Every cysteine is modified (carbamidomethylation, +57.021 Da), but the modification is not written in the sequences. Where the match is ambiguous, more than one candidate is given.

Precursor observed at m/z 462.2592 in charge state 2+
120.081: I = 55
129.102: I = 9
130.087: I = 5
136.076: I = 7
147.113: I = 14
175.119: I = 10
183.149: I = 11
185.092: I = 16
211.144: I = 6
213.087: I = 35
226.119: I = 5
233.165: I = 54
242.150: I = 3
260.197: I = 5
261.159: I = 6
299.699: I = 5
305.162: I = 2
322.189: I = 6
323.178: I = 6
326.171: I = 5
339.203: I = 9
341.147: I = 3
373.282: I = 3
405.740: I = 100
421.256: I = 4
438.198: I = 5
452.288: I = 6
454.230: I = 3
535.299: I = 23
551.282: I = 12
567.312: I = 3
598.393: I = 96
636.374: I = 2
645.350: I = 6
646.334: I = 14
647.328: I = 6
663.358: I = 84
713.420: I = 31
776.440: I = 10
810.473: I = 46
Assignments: F immonium (120.081); y1 (175.119); a2 (233.165); b2 (261.159); y2-NH3 (305.162); y2 (322.189); y3 (421.256); y4 (535.299); y5-NH3 (646.334); y5 (663.358); y6 (776.440)
Matches:
1. FIQNVFR (0.99)
Mods: none | Molecular formula: C44H66N12O10 | Explained intensity: 37% | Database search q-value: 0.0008 | Species: Mus musculus | Neutral mass: 922.504 Da | Peptide ends: one end was not made by the enzyme | Residues the ladder does not order: none

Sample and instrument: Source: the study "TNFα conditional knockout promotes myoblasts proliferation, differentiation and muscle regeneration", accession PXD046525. Derived from Mus musculus. The peptides come from proteins digested with trypsin. Fragmentation: HCD; instrument: Orbitrap Exploris 480.